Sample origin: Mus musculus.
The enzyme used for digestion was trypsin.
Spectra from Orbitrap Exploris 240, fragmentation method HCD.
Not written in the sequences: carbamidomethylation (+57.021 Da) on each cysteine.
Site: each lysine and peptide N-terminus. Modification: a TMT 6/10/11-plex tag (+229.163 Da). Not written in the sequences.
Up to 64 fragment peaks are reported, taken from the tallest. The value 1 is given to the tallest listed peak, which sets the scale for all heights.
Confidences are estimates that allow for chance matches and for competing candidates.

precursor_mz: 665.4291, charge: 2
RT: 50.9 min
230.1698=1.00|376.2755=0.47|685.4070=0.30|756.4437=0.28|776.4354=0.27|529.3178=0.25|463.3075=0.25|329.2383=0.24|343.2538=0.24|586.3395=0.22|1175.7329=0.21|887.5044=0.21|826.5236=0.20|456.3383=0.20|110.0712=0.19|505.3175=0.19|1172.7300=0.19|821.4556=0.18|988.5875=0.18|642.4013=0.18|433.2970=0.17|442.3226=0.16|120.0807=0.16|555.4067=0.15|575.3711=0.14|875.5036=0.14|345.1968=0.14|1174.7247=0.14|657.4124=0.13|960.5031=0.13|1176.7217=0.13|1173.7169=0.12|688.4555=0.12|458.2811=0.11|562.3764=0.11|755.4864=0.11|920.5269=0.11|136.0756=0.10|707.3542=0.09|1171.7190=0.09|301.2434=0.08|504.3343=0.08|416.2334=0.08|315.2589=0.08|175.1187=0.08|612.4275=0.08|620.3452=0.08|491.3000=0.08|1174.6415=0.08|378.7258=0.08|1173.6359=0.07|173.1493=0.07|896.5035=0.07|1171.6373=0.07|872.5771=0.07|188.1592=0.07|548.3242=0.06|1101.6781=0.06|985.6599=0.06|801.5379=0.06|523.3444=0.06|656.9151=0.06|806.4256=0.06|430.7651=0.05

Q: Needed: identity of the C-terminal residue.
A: K = lysine.

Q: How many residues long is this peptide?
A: It has 8 residues.

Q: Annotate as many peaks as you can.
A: 230.1698 whole tag, 376.2755 y(1), 529.3178 b(3), 826.5236 b(6), 642.4013 b(4), 575.3711 y(3), 345.1968 b(1), 688.4555 y(4), 458.2811 b(2), 755.4864 b(5), 504.3343 y(2), 872.5771 y(6), 985.6599 y(7), 801.5379 y(5), 656.9151 precursor-NH3++

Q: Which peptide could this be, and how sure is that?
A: DLAIIAQK
Confidence: near certain
Not ruled out: n/a

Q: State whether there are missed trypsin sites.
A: No.

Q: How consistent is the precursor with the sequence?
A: The m/z should be 665.4289 in theory, so the error is +0.2 ppm.